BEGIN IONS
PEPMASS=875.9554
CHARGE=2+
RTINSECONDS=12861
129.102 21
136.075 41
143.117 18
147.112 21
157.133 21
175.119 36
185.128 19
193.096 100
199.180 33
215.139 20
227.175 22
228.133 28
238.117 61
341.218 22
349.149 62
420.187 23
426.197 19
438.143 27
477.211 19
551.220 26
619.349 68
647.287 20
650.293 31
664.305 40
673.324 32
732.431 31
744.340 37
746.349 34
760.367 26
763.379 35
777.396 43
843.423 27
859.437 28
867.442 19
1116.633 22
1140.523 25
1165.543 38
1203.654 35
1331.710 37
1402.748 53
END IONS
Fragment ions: y1 +K (147.112), y5 (619.349), y6 +L (732.431), y10 (1116.633), y11 +S (1203.654), y13 +GA (1331.710), y14 +A (1402.748), b2 +(+57.02)-YQ (349.149), b3 +A (420.187), b4 +G (477.211), y1-18 (129.102), a1 (193.096), precursor-17^2 (867.442), internal IL-28 (199.180), internal IL (227.175), immonium Y (136.075)
First choice: (+57.02)-YQAGASAAEILPDFLK
How sure: more likely than not
Observed mass: 1749.896 Da

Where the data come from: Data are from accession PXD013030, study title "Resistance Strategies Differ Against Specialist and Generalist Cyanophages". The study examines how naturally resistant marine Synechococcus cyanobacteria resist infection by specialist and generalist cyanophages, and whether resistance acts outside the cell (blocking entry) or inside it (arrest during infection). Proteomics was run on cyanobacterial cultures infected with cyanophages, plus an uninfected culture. Sample conditions: organism: Synechococcus; treatment: cyanophage infection. Proteolysis: trypsin. Run on Q Exactive, fragmented with HCD.